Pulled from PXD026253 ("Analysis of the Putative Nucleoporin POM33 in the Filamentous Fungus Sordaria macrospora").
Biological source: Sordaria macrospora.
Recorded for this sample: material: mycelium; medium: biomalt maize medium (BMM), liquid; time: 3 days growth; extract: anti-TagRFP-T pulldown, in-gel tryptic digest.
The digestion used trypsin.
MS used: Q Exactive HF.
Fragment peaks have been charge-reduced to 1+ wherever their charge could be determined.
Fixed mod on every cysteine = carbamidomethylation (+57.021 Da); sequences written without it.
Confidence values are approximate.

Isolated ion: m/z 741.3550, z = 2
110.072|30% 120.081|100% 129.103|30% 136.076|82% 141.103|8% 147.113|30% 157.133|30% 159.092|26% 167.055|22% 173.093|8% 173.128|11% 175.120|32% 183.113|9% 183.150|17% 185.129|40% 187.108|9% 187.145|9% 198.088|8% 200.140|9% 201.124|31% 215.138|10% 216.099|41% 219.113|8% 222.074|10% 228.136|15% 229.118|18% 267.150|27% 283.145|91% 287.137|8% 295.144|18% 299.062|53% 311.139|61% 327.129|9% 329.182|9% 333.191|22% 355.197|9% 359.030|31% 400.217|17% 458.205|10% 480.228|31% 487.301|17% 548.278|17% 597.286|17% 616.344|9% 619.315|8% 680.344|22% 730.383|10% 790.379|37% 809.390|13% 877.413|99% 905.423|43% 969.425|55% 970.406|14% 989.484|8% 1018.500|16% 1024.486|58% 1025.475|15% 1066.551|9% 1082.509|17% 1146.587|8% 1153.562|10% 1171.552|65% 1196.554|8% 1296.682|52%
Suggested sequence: IATNICESIM[Oxidation]WK (prob. 99%)
Precursor mass error: -6.7 ppm
Share of listed intensity explained: 25%
Bonds covered: 9 of 11
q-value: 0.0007
Observed mass: 1480.695 Da
Order taken from the database: I1-A2, S8-I9
Explained peaks:
110.072|30%(unassigned) 120.081|100%(unassigned) 129.103|30%(y(1)-H2O) 136.076|82%(unassigned) 141.103|8%(unassigned) 147.113|30%(y(1)) 157.133|30%(a(2)) 159.092|26%(imm W) 167.055|22%(unassigned) 173.093|8%(unassigned) 173.128|11%(unassigned) 175.120|32%(unassigned) 183.113|9%(unassigned) 183.150|17%(unassigned) 185.129|40%(b(2)) 187.108|9%(unassigned) 187.145|9%(unassigned) 198.088|8%(unassigned) 200.140|9%(unassigned) 201.124|31%(unassigned) 215.138|10%(unassigned) 216.099|41%(unassigned) 219.113|8%(unassigned) 222.074|10%(unassigned) 228.136|15%(unassigned) 229.118|18%(unassigned) 267.150|27%(unassigned) 283.145|91%(unassigned) 287.137|8%(unassigned) 295.144|18%(unassigned) 299.062|53%(unassigned) 311.139|61%(unassigned) 327.129|9%(unassigned) 329.182|9%(unassigned) 333.191|22%(y(2)) 355.197|9%(unassigned) 359.030|31%(unassigned) 400.217|17%(b(4)) 458.205|10%(unassigned) 480.228|31%(y(3)) 487.301|17%(unassigned) 548.278|17%(unassigned) 597.286|17%(unassigned) 616.344|9%(y(5)-CH4SO) 619.315|8%(unassigned) 680.344|22%(y(5)) 730.383|10%(unassigned) 790.379|37%(unassigned) 809.390|13%(y(6)) 877.413|99%(unassigned) 905.423|43%(y(7)-CH4SO) 969.425|55%(y(7)) 970.406|14%(unassigned) 989.484|8%(unassigned) 1018.500|16%(y(8)-CH4SO) 1024.486|58%(unassigned) 1025.475|15%(unassigned) 1066.551|9%(unassigned) 1082.509|17%(y(8)) 1146.587|8%(unassigned) 1153.562|10%(unassigned) 1171.552|65%(unassigned) 1196.554|8%(y(9)) 1296.682|52%(unassigned)